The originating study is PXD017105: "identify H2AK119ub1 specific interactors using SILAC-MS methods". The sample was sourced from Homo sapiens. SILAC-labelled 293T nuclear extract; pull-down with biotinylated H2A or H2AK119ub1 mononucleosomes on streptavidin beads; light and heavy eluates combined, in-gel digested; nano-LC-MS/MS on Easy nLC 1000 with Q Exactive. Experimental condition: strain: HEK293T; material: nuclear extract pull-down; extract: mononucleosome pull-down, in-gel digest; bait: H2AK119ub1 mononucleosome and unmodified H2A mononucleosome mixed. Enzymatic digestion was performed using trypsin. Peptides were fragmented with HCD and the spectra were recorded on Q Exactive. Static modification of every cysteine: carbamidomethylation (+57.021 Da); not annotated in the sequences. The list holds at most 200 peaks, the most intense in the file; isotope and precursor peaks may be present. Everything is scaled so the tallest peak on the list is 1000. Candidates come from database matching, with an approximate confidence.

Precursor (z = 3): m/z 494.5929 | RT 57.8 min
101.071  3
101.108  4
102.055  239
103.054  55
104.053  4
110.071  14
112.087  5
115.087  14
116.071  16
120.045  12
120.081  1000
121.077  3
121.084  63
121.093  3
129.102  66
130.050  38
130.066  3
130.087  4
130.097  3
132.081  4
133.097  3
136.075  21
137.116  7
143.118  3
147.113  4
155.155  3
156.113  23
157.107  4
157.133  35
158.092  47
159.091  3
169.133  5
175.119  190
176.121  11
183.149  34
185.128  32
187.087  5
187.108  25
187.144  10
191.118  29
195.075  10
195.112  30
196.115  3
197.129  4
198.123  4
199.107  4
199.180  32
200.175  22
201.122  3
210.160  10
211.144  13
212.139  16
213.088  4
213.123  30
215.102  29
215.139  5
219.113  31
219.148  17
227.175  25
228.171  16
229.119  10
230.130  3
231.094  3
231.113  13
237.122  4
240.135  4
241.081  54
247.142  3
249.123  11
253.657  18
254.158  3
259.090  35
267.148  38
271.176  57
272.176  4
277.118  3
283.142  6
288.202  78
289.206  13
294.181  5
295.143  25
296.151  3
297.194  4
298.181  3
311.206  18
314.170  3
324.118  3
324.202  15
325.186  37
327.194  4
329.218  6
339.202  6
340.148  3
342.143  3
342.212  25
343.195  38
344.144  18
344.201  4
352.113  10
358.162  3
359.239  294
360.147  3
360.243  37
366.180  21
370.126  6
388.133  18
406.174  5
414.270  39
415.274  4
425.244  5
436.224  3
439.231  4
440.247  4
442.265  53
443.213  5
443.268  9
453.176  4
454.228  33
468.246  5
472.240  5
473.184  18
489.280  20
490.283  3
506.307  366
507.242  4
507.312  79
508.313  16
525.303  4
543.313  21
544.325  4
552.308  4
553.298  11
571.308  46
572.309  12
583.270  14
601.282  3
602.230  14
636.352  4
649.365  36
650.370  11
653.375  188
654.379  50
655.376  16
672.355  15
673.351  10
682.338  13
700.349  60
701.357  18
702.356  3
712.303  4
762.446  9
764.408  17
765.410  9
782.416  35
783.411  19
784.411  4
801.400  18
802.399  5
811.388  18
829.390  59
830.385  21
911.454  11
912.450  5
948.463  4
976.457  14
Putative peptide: KVDVEEEFFALR (high, 99%)
Modified residues: none
Chemical formula: C68H104N16O21
Monoisotopic mass: 1480.7562 Da
Explained intensity: 82%
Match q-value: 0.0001
Species: Homo sapiens
Precursor neutral mass: 1480.757 Da
Stretches of unproven order: K1-V2
Peaks accounted for: y(1) (175.119), y(2) (288.202), y(3) (359.239), y(4) (506.307), y(4)^2+ (253.657), y(5) (653.375), y(5)^2+ (327.194), y(6) (782.416), y(7) (911.454), b(2) (228.171), b(3) (343.195), b(4) (442.265), b(5) (571.308), b(6) (700.349), b(7) (829.390), b(8) (976.457), y(1)-18 (157.107), y(1)-17 (158.092), y(2)-17 (271.176), y(3)-17 (342.212), y(4)-17 (489.280), y(5)-17 (636.352), y(6)-18 (764.408), b(2)-18 (210.160), b(2)-17 (211.144), b(3)-18 (325.186), b(4)-17^2+ (213.123), b(5)-18 (553.298), b(6)-18 (682.338), b(7)-18 (811.388), a(1) (101.108), a(2) (200.175), a(4) (414.270), a(5) (543.313), a(6) (672.355), a(7) (801.400), a(8) (948.463), AL-28 internal (157.133), AL internal (185.128), VD-28 internal (187.108), FA-28 internal (191.118), VE-28 internal (201.122), VD internal (215.102), FA internal (219.113), VE internal (229.119), EE-18 internal (241.081), EF-28 internal (249.123), EE internal (259.090), FF-28 internal (267.148), EF internal (277.118), FF internal (295.143), VDV internal (314.170), VEE-18 internal (340.148), DVE internal (344.144), VEE internal (358.162), FFA internal (366.180), EEE-18 internal (370.126), EEE internal (388.133), VDVE internal (443.213), DVEE internal (473.184), imm(E) (102.055), imm(R-17) (112.087), imm(F) (120.081), imm(F) isotope (121.084), y(1) isotope (176.121), y(4)^2+ isotope (254.158), y(2)-17 isotope (272.176), y(2) isotope (289.206), b(3) isotope (344.201), y(3) isotope (360.243), a(4) isotope (415.274), b(4) isotope (443.268), y(4)-17 isotope (490.283), y(4) isotope (507.312), y(4) 2nd isotope (508.313), b(5) isotope (572.309), y(5) isotope (654.379), b(6) isotope (701.357), b(6) 2nd isotope (702.356), y(6)-18 isotope (765.410), a(7) isotope (802.399), b(7) isotope (830.385), y(7) isotope (912.450)